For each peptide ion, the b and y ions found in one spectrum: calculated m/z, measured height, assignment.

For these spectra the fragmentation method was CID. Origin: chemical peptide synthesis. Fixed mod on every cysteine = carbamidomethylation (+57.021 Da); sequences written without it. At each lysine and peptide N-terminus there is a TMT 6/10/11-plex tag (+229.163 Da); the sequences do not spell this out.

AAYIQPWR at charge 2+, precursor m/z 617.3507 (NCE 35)
776.450|1.000 = b(5)
535.308|0.400 = b(3)
648.392|0.380 = b(4)
933.494|0.330 = y(7)
862.457|0.220 = y(6)
301.207|0.200 = b(1)
372.244|0.190 = b(2)
458.251|0.190 = y(3)
1059.583|0.150 = b(7)
699.394|0.140 = y(5)
586.310|0.070 = y(4)
175.119|0.030 = y(1)
873.503|0.020 = b(6)
361.198|0.010 = y(2)

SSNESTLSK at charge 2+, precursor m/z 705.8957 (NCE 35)
764.472|1.000 = y(5)
647.320|0.942 = b(4)
463.308|0.732 = y(2)
948.484|0.663 = b(7)
376.276|0.628 = y(1)
576.392|0.604 = y(3)
1094.589|0.500 = y(8)
677.440|0.442 = y(4)
734.352|0.419 = b(5)
1035.516|0.360 = b(8)
835.399|0.337 = b(6)
518.277|0.302 = b(3)
1007.557|0.302 = y(7)
404.234|0.174 = b(2)
893.514|0.174 = y(6)
317.202|0.140 = b(1)
504.282|0.070 = y(7)^2
447.261|0.047 = y(6)^2

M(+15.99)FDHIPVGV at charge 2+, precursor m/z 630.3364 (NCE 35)
889.444|1.000 = b(5)
371.229|0.580 = y(4)
543.286|0.310 = b(7)^2
571.797|0.190 = b(8)^2
776.360|0.120 = b(4)
445.226|0.070 = b(5)^2
484.313|0.070 = y(5)
493.752|0.070 = b(6)^2
639.301|0.070 = b(3)
388.684|0.060 = b(4)^2
274.176|0.010 = y(3)
524.274|0.010 = b(2)

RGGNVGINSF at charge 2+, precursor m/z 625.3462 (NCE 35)
499.291|1.000 = b(8)^2
542.807|0.980 = b(9)^2
500.314|0.510 = b(3)
883.531|0.400 = b(7)
442.269|0.330 = b(7)^2
386.271|0.310 = b(1)
770.447|0.190 = b(6)
997.574|0.170 = b(8)
713.426|0.140 = b(5)
253.118|0.130 = y(2)
614.357|0.090 = b(4)
357.216|0.060 = b(5)^2
367.161|0.060 = y(3)
443.293|0.040 = b(2)
480.245|0.030 = y(4)
537.267|0.030 = y(5)
1084.606|0.030 = b(9)
636.335|0.020 = y(6)
864.421|0.020 = y(9)

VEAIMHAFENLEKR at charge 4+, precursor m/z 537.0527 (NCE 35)
618.351|1.000 = y(8)^2
582.832|0.800 = y(7)^2
458.281|0.710 = b(2)
686.880|0.580 = y(9)^2
773.443|0.550 = b(5)
642.402|0.460 = b(4)
455.755|0.360 = b(6)^2
266.692|0.210 = y(2)^2
501.936|0.210 = y(10)^3
752.401|0.200 = y(10)^2
529.318|0.190 = b(3)
491.273|0.180 = b(7)^2
774.503|0.160 = y(4)
444.777|0.140 = y(5)^2
509.298|0.110 = y(6)^2
563.310|0.100 = y(12)^3
807.413|0.100 = b(12)^2
629.329|0.070 = b(9)^2
657.697|0.060 = b(13)^3
564.807|0.040 = b(8)^2
742.892|0.040 = b(11)^2
175.119|0.020 = y(1)
532.377|0.020 = y(2)
606.324|0.020 = y(13)^3
329.239|0.010 = b(1)
339.868|0.010 = y(6)^3
387.755|0.010 = y(4)^2
808.943|0.010 = y(11)^2

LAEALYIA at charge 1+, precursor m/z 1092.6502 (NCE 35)
890.518|1.000 = b(6)
1003.603|0.940 = b(7)
727.455|0.560 = b(5)
614.371|0.260 = b(4)
543.334|0.160 = b(3)
414.291|0.040 = b(2)
343.254|0.020 = b(1)

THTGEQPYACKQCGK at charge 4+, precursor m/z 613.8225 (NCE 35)
785.418|1.000 = y(9)^2
442.227|0.450 = b(6)^2
523.948|0.210 = y(9)^3
655.360|0.170 = y(7)^2
883.447|0.140 = b(6)
433.297|0.130 = y(2)
593.328|0.120 = y(3)
736.891|0.120 = y(8)^2
619.841|0.110 = y(6)^2
378.198|0.080 = b(5)^2
572.285|0.080 = b(8)^2
468.277|0.070 = b(2)
755.389|0.070 = b(5)
539.826|0.050 = y(5)^2
490.754|0.040 = b(7)^2
577.968|0.040 = b(11)^3
662.338|0.040 = y(13)^3
849.447|0.040 = y(10)^2
569.324|0.030 = b(3)
620.654|0.030 = b(12)^3
721.386|0.030 = y(4)
285.166|0.020 = b(3)^2
313.677|0.020 = b(4)^2
491.597|0.020 = y(8)^3
626.346|0.020 = b(4)
673.998|0.020 = b(13)^3
376.276|0.010 = y(1)
437.242|0.010 = y(7)^3
566.634|0.010 = y(10)^3
687.819|0.010 = b(10)^2
866.448|0.010 = b(11)^2
913.968|0.010 = y(11)^2
942.479|0.010 = y(12)^2

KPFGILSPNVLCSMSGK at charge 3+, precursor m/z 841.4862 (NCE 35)
756.471|1.000 = b(10)^2
813.013|0.730 = b(11)^2
898.432|0.630 = y(6)
601.389|0.610 = b(7)^2
706.937|0.520 = b(9)^2
1011.516|0.430 = y(7)
738.402|0.420 = y(5)
557.873|0.370 = b(6)^2
520.329|0.350 = y(3)
1201.771|0.330 = b(7)
893.029|0.300 = b(12)^2
651.370|0.240 = y(4)
661.344|0.230 = y(10)^2
936.544|0.230 = b(13)^2
1045.581|0.230 = b(15)^2
1321.681|0.190 = y(10)
433.297|0.180 = y(2)
587.428|0.180 = b(1)
1114.739|0.180 = b(6)
501.331|0.160 = b(5)^2
1001.655|0.160 = b(5)
444.789|0.080 = b(4)^2
704.860|0.070 = y(11)^2
1408.713|0.070 = y(11)
1110.585|0.060 = y(8)
968.515|0.040 = y(16)^2
376.276|0.030 = y(1)
1224.628|0.030 = y(9)
294.218|0.020 = b(1)^2
416.278|0.020 = b(3)^2
449.720|0.020 = y(6)^2
649.915|0.020 = b(8)^2
831.549|0.020 = b(3)
888.571|0.020 = b(4)
1412.867|0.020 = b(9)
1511.935|0.020 = b(10)
1625.019|0.020 = b(11)
1521.797|0.010 = y(12)

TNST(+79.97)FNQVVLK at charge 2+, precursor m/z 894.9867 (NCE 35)
1076.667|1.000 = y(7)
489.360|0.430 = y(2)
376.276|0.420 = y(1)
588.428|0.350 = y(3)
929.598|0.260 = y(6)
687.497|0.210 = y(4)
815.555|0.210 = y(5)
1413.698|0.210 = b(10)
1300.614|0.190 = b(9)
1201.545|0.130 = b(8)
445.261|0.110 = b(2)
974.418|0.100 = b(6)
1102.477|0.100 = b(7)
532.293|0.080 = b(3)
331.218|0.060 = b(1)
713.307|0.050 = b(4)
860.375|0.050 = b(5)
1344.713|0.040 = y(9)
729.881|0.030 = y(10)^2
1257.681|0.020 = y(8)
1458.755|0.020 = y(10)

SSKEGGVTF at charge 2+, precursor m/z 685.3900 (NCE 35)
552.327|1.000 = b(7)^2
602.851|0.790 = b(8)^2
502.792|0.490 = b(6)^2
445.771|0.390 = b(4)^2
1053.578|0.100 = y(8)
474.282|0.090 = b(5)^2
1103.646|0.060 = b(7)
947.556|0.040 = b(5)
966.546|0.040 = y(7)
1004.578|0.040 = b(6)
267.134|0.030 = y(2)
317.202|0.030 = b(1)
761.492|0.030 = b(3)
890.535|0.030 = b(4)
404.234|0.010 = b(2)
480.245|0.010 = y(5)

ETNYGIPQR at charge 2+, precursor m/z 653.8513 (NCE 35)
907.472|1.000 = b(6)
794.388|0.550 = b(5)
948.490|0.340 = y(8)
400.230|0.290 = y(3)
359.213|0.170 = b(1)
1132.584|0.160 = b(8)
570.336|0.140 = y(5)
574.303|0.130 = b(3)
733.399|0.120 = y(6)
737.367|0.120 = b(4)
847.442|0.110 = y(7)
460.260|0.060 = b(2)
513.314|0.040 = y(4)
303.178|0.010 = y(2)
367.203|0.010 = y(6)^2

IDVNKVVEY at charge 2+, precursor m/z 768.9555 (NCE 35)
678.419|1.000 = b(8)^2
613.897|0.690 = b(7)^2
564.363|0.510 = b(6)^2
458.281|0.260 = b(2)
514.829|0.250 = b(5)^2
1079.630|0.210 = y(7)
1194.657|0.110 = y(8)
980.561|0.090 = y(6)
343.254|0.060 = b(1)
557.350|0.050 = b(3)
671.393|0.040 = b(4)
866.518|0.030 = y(5)
1127.719|0.020 = b(6)
1028.651|0.010 = b(5)
1226.787|0.010 = b(7)

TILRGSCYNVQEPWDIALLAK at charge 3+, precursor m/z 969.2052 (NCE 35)
1025.037|1.000 = y(15)^2
825.927|0.840 = b(12)^2
1117.067|0.560 = b(17)^2
1173.609|0.480 = b(18)^2
1081.549|0.410 = b(16)^2
1255.761|0.370 = y(9)
744.518|0.330 = y(5)
761.406|0.310 = b(11)^2
1230.151|0.300 = b(19)^2
857.602|0.290 = y(6)
447.313|0.260 = y(2)
560.397|0.260 = y(3)
673.481|0.240 = y(4)
1650.847|0.180 = b(12)
376.276|0.140 = y(1)
1231.657|0.140 = y(19)^2
1265.670|0.140 = b(20)^2
1175.115|0.130 = y(18)^2
697.377|0.120 = b(10)^2
874.454|0.110 = b(13)^2
647.842|0.080 = b(9)^2
1393.746|0.080 = b(10)
1521.805|0.070 = b(11)
1017.571|0.060 = b(7)
1384.804|0.050 = y(10)
1294.677|0.040 = b(9)
1158.708|0.030 = y(8)
628.384|0.020 = y(9)^2
713.487|0.020 = b(4)
972.629|0.020 = y(7)
1180.635|0.020 = b(8)
1512.862|0.020 = y(11)
444.302|0.010 = b(2)
509.289|0.010 = b(7)^2
557.386|0.010 = b(3)
590.821|0.010 = b(8)^2
770.509|0.010 = b(5)
945.022|0.010 = y(14)^2